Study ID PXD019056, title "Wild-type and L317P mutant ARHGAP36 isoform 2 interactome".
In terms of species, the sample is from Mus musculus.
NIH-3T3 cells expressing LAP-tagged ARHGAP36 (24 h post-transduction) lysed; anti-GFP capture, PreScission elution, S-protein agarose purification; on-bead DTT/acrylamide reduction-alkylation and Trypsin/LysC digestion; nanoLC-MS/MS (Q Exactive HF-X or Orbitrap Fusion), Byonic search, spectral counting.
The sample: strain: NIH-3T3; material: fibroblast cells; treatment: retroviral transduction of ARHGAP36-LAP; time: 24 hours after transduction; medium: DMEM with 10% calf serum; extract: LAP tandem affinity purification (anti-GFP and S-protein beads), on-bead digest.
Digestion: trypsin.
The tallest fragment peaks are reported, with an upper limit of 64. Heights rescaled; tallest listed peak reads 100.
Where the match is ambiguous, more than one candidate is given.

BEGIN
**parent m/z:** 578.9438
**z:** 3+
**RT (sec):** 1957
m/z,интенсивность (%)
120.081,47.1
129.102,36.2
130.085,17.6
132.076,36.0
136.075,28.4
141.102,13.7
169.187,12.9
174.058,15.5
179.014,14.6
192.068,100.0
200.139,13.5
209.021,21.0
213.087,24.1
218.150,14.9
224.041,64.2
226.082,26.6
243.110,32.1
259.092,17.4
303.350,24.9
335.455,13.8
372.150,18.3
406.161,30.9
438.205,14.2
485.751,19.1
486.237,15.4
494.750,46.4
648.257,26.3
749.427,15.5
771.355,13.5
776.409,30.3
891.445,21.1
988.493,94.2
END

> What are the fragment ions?
218.15 y2
776.41 y7
891.45 y8
988.49 y9
494.75 y9(2+)
243.11 b2
372.15 b3
648.26 b5
129.10 y1-H2O
130.09 y1-NH3
200.14 y2-H2O
485.75 y9-H2O(2+)
486.24 y9-NH3(2+)
226.08 b2-NH3
213.09 PD internal
259.09 EE internal
406.16 EEF internal
120.08 immonium F

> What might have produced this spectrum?
NQEEFVPDSDDIKAK
How sure: 99%
Other possibilities: n/a

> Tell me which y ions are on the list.
y2, y7, y8 and y9.

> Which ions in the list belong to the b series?
b2, b3 and b5.

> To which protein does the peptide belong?
Inverted formin-2 (Inf2, Q0GNC1), residues 1253 to 1267.